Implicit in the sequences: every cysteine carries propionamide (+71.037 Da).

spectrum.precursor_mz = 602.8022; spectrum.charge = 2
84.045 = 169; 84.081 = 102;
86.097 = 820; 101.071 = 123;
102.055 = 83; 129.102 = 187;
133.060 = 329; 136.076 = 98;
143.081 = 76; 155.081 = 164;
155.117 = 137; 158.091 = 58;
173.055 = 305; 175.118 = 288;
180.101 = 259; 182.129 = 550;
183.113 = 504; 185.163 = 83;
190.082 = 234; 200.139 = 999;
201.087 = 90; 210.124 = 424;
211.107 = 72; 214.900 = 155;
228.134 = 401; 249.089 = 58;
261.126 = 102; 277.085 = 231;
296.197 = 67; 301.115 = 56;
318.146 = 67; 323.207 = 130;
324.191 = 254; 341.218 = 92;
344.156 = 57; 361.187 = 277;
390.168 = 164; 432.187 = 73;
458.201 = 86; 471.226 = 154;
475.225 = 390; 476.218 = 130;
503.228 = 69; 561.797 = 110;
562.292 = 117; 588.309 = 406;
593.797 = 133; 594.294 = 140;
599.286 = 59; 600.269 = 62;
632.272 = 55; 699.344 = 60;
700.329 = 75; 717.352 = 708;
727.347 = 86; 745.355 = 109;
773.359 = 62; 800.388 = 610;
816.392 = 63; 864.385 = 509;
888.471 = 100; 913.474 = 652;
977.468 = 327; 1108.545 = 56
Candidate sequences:
1. QVIM[+15.9949]ELNGER: high, 99%
Elemental formula: C49H85N15O18S | Bond coverage: 6 of 9 | Measured neutral mass: 1203.590 Da | Order not fixed by the main ion series: Q1-V2, N7-E9
Explained peaks: 175.118 y1, 475.225 y4, 588.309 y5, 717.352 y6, 864.385 y7, 977.468 y8, 228.134 b2, 341.218 b3, 158.091 y1-NH3, 344.156 y3-NH3, 458.201 y4-NH3, 699.344 y6-H2O, 700.329 y6-NH3, 800.388 y7-CH4SO, 913.474 y8-CH4SO, 210.124 b2-H2O, 211.107 b2-NH3, 323.207 b3-H2O, 324.191 b3-NH3, 471.226 b4-NH3, 599.286 b5-H2O, 600.269 b5-NH3, 101.071 a1, 200.139 a2, 593.797 prec-H2O^2+, 594.294 prec-NH3^2+, 249.089 internal M[+15.9949]E-CO, 261.126 internal IM[+15.9949], 277.085 internal M[+15.9949]E, 301.115 internal NGE, 390.168 internal IM[+15.9949]E, 84.045 E-H2O immonium, 86.097 L/I immonium, 102.055 E immonium
Probably co-isolated: AAAM[+15.9949]AAELAADGQ [z=2] - 143.081 b2, 432.187 b5, 503.228 b6, 632.272 b7, 745.355 b8, 816.392 b9

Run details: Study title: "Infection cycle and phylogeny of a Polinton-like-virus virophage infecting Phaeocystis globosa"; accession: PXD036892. Recorded for this sample: method: Q Exactive HF. Digest: trypsin. Note that fragmentation was by HCD.